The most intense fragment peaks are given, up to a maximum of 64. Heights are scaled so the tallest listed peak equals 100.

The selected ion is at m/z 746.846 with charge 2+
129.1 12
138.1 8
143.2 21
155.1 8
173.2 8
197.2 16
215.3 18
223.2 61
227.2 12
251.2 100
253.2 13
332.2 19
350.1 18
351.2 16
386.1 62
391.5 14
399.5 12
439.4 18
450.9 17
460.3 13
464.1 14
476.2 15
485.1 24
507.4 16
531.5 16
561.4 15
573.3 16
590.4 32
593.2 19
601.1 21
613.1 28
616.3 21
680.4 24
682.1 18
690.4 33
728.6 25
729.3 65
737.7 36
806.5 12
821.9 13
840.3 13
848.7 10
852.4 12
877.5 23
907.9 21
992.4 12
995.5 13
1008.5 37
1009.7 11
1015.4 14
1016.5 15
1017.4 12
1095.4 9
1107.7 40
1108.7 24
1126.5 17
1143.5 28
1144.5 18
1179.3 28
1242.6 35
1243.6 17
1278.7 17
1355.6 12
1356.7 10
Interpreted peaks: y3 = 386.1; y4 = 485.1; y5 = 616.3; y8^2+ = 450.9; y10 = 1143.5; y11 = 1242.6; y12 = 1355.6; b2 = 251.2; b3 = 350.1; b5 = 593.2; b7 = 806.5; b8 = 877.5; b8^2+ = 439.4; b9 = 1008.5; b10 = 1107.7; b12^2+ = 680.4; b3-H2O = 332.2; a2 = 223.2; precursor-H2O^2+ = 737.7; b10 13C = 1108.7; y10 13C = 1144.5; y11 13C = 1243.6; y12 13C = 1356.7
Plausible peptides:
#1 HLVENNVAMVHDD (99%)
Formula: C62H97N19O22S | Calculated mass: 1491.6776 Da | Bonds covered: 9 of 12 | From protein: Vitellogenin 2 (vtg2, Q1MTC4) | Organism: Danio rerio | Observed mass: 1491.677 Da | Peptide ends: one end was not made by the enzyme

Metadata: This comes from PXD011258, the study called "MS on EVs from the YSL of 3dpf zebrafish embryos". The sample under study is from Danio rerio. The study characterises extracellular vesicles (exosomes) in zebrafish using CD63-pHluorin as a marker. EVs from cultured zebrafish fibroblasts were profiled first. Then EVs from dissociated 3 dpf embryos expressing CD63-pHluorin in the yolk syncytial layer were enriched by GFP-trap and compared with a background pull-down from non-expressing control embryos. Experimental condition: material: extracellular vesicles. The peptides come from proteins digested with trypsin. Tandem mass spectra were obtained on LTQ Orbitrap by means of HCD fragmentation. Expect fragment mass errors of up to 0.5 m/z.